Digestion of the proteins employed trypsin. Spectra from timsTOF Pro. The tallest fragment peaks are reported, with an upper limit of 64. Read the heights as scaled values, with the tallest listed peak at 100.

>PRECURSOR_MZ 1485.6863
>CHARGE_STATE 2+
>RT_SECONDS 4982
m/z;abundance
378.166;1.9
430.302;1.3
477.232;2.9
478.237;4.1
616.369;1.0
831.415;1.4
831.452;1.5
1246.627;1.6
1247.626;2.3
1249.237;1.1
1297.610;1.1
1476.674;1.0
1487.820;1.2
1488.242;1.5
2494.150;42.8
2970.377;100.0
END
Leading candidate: DYVVPPGTEC(cam)YVTGWGETQGTGGEGLLK
ID confidence: 60%
Neutral mass: 2969.358 Da
Ions assigned:
| m/z | ion |
|---|---|
| 430.302 | y_4 |
| 616.369 | y_6 |
| 831.452 | y_9 |
| 1246.627 | y_13 |
| 2494.150 | y_24 |
| 378.166 | b_3 |
| 477.232 | b_4 |
| 1476.674 | parent-H2O 2+ |
| 2970.377 | parent |
| 1247.626 | y_13 13C |